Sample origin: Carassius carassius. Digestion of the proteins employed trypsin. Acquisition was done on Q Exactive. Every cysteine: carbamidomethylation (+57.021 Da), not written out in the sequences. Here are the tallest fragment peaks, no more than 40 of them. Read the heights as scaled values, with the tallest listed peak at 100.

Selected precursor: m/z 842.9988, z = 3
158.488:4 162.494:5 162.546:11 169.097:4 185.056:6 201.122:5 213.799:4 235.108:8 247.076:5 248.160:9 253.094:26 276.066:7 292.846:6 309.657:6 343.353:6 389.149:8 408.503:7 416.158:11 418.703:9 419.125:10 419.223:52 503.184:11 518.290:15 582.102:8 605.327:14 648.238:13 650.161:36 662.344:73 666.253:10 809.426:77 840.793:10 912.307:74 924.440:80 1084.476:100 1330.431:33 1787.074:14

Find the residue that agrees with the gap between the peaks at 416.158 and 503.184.
Difference 87.026, in line with serine (S) (residue mass 87.032).

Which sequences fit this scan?
1. DHYSYMDMGDDLCDFGSVGNTK	0.99

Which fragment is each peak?
internal MD = 247.076 | y2 = 248.160 | b2 = 253.094 | internal CD = 276.066 | internal DLC = 389.149 | b3 = 416.158 | internal DMGD = 419.125 | y4 = 419.223 | b4 = 503.184 | y5 = 518.290 | y6 = 605.327 | b5-H2O = 648.238 | y7 = 662.344 | b5 = 666.253 | y8 = 809.426 | b7 = 912.307 | y9 = 924.440 | y10 = 1084.476 | b11 = 1330.431

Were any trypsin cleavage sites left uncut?
No missed cleavages.

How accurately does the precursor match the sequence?
Theoretical m/z = 842.9997, thus error = -1.1 ppm.

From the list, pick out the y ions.
y2, y4, y5, y6, y7, y8, y9 and y10.